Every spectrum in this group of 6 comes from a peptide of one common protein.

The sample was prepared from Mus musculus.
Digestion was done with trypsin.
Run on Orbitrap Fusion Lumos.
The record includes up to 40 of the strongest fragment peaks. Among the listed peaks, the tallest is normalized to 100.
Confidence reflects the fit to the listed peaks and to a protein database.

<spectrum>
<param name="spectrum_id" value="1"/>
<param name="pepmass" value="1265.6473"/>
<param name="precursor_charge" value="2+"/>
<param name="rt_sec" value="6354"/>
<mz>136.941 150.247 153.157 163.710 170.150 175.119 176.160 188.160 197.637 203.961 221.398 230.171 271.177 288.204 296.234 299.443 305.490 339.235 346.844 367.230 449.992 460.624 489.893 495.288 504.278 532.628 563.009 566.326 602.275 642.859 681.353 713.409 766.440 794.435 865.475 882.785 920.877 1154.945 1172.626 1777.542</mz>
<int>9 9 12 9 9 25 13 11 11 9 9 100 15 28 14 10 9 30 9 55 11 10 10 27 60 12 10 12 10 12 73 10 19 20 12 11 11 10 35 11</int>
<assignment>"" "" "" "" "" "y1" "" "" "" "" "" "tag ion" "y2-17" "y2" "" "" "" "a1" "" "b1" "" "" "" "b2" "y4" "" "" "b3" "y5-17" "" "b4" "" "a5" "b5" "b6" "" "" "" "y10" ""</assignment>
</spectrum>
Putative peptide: (tmt)-HQADIASYQDAIQQLDSELR
Certainty: 0.99
Runners-up: none close

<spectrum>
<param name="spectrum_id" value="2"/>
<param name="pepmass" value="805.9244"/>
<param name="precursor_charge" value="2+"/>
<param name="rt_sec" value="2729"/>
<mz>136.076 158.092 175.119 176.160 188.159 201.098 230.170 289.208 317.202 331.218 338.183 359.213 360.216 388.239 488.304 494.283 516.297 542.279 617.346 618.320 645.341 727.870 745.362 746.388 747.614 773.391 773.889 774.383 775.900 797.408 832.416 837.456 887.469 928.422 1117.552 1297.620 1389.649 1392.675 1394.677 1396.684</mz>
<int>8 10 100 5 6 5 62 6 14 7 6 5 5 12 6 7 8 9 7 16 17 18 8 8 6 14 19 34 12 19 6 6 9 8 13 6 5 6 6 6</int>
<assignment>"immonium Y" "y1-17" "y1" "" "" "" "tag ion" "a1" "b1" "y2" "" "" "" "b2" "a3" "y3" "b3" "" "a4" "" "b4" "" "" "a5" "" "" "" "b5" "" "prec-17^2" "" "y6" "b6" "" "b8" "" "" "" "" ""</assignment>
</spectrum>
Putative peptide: (tmt)-SAQEEITEYRR
Certainty: 0.99
Runners-up: none close

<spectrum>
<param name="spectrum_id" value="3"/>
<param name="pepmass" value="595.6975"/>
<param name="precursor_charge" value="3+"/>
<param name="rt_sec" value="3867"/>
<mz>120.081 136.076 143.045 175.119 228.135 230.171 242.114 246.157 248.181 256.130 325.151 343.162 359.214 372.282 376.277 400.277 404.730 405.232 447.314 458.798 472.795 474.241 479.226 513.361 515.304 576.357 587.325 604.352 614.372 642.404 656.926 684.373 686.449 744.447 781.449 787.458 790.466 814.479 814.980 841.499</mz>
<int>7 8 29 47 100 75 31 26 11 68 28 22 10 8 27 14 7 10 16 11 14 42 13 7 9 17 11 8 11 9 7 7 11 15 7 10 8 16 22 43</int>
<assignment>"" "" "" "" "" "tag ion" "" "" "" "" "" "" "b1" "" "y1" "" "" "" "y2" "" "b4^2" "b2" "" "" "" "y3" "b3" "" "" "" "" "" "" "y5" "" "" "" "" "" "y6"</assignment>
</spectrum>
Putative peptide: (tmt)-EDIK(tmt)PPAEAK(tmt)
Certainty: 0.99
Runners-up: none close

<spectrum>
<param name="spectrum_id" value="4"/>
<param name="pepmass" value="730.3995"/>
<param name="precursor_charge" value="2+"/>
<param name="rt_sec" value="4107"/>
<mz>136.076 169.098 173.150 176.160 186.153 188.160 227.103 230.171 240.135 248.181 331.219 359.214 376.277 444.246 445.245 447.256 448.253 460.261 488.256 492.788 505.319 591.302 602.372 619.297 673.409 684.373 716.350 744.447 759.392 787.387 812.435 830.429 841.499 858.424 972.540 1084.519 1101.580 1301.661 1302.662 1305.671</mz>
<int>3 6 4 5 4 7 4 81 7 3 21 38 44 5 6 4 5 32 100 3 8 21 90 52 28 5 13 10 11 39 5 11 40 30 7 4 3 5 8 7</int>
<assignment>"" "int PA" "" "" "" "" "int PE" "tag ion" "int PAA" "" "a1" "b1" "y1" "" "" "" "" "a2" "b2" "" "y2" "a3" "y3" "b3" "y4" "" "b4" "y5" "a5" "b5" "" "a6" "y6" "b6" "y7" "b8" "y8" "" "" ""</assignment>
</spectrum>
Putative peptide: (tmt)-EEMPAAPEK(tmt)
Certainty: 0.99
Runners-up: none close

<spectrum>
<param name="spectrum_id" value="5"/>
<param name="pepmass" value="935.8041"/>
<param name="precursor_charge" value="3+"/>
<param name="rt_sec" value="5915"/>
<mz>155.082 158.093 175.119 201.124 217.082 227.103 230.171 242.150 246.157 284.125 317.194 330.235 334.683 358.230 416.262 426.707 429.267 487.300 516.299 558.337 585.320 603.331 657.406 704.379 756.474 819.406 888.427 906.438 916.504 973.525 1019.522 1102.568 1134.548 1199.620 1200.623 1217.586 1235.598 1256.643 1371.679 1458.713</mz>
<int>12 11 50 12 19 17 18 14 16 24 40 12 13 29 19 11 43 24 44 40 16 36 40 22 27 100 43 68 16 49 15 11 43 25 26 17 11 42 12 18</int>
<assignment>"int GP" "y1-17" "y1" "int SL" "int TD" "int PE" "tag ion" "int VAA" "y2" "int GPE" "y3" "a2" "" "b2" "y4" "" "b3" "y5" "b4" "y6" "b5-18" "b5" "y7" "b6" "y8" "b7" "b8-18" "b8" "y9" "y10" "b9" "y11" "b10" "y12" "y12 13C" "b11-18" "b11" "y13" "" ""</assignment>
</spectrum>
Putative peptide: (tmt)-GAASSTDSLDTLSNGPEGC(cam)VVAAVAAR
Certainty: 0.99
Runners-up: none close

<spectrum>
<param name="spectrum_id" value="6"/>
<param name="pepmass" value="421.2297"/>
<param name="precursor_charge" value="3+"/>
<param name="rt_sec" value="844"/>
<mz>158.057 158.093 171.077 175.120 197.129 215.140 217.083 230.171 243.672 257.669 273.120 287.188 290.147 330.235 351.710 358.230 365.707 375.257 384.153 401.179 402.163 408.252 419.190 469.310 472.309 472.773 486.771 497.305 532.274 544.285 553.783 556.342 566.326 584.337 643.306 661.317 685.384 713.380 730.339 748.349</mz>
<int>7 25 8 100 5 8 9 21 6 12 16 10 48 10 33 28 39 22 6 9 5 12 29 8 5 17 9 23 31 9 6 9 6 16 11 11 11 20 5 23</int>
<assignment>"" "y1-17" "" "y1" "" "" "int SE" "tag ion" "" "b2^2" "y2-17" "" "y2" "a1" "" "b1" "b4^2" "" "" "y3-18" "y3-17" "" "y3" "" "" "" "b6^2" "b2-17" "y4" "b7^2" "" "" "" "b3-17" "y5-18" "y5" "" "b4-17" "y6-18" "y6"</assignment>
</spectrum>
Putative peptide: (tmt)-QRSELEDR
Certainty: 0.99
Runners-up: none close

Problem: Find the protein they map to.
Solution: Neurofilament heavy polypeptide (Nefh, P19246).

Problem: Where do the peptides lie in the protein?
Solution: GAASSTDSLDTLSNGPEGCVVAAVAAR (67-93), SAQEEITEYRR (311-321), QRSELEDR (343-350), HQADIASYQDAIQQLDSELR (351-370), EDIKPPAEAK (799-808), EEMPAAPEK (1012-1020).

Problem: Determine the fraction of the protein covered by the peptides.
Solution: Coverage = 85/1090 residues = 8%.